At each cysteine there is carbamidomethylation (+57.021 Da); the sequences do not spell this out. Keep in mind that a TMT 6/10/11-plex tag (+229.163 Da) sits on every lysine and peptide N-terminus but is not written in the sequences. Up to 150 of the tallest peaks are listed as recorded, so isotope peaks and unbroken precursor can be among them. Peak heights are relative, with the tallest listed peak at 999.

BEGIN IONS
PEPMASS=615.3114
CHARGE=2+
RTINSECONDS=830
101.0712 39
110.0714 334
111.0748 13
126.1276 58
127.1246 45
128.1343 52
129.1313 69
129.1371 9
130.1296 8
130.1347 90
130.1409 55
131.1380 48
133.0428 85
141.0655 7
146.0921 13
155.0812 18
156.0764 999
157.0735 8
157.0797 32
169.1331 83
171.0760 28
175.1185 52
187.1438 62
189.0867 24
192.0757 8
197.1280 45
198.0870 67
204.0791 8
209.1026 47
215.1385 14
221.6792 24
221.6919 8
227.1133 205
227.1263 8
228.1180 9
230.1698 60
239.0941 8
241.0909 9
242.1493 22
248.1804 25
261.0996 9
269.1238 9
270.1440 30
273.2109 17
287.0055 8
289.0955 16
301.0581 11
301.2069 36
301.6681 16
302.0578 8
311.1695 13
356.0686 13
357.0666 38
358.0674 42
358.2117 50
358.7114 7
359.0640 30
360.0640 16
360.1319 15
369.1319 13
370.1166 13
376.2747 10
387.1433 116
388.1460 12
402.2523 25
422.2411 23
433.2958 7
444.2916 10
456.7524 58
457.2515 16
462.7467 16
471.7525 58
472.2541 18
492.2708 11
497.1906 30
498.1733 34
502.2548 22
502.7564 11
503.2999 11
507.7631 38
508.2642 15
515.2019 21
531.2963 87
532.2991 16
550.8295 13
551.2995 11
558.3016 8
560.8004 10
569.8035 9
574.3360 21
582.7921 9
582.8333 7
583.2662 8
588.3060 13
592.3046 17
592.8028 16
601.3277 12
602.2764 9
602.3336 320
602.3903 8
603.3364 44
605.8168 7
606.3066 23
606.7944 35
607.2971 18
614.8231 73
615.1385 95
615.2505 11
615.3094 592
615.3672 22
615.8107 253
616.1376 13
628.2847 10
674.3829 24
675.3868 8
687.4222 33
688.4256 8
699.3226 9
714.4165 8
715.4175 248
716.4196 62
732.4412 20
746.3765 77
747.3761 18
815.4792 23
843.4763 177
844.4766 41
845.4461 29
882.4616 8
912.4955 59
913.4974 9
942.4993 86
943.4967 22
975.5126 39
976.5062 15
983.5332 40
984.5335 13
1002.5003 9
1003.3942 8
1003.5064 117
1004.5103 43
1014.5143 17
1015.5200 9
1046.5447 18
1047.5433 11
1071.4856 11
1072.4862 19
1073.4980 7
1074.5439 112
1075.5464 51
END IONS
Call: ATEAIQCAH, firm
Mods: only the fixed ones
Formula: C48[13C]4H85N14[15N]O17S
Calculated monoisotopic mass: 1228.6073 Da
Mass error: +0.8 ppm
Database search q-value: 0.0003
Organism: Oceanidesulfovibrio marinus
Neutral mass: 1228.608 Da
Order not shown by the fragments: none
Peak annotations:
156.0764 → y1
227.1133 → y2
387.1433 → y3
515.2019 → y4
628.2847 → y5
699.3226 → y6
301.2069 → b1
402.2523 → b2
531.2963 → b3
602.3336 → b4
715.4175 → b5
843.4763 → b6
1003.5064 → b7
1074.5439 → b8
209.1026 → y2-18
369.1319 → y3-18
497.1906 → y4-18
498.1733 → y4-17
273.2109 → a1
503.2999 → a3
574.3360 → a4
687.4222 → a5
815.4792 → a6
975.5126 → a7
1046.5447 → a8
606.3066 → parent-18^2
606.7944 → parent-17^2
615.3094 → parent^2
242.1493 → int IQ
261.0996 → int QC-28
289.0955 → int QC
360.1319 → int QCA
101.0712 → imm(Q)
110.0714 → imm(H)
133.0428 → imm(C(cam))
230.1698 → intact tag
126.1276 → tag reporter
127.1246 → tag reporter
128.1343 → tag reporter
129.1313 → tag reporter
129.1371 → tag reporter
130.1296 → tag reporter
130.1347 → tag reporter
130.1409 → tag reporter
131.1380 → tag reporter
111.0748 → imm(H) isotope
157.0797 → y1 isotope
228.1180 → y2 isotope
388.1460 → y3 isotope
532.2991 → b3 isotope
603.3364 → b4 isotope
607.2971 → parent-17^2 isotope
615.8107 → parent^2 isotope
688.4256 → a5 isotope
716.4196 → b5 isotope
844.4766 → b6 isotope
1004.5103 → b7 isotope
1047.5433 → a8 isotope
1075.5464 → b8 isotope

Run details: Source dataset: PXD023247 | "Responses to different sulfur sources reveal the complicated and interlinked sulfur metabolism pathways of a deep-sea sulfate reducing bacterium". The material is from Oceanidesulfovibrio marinus. Conditions of this sample: run type: fraction series; strain: CS1; material: cells. The proteins underwent trypsin digestion. Acquisition: HCD on Q Exactive Plus.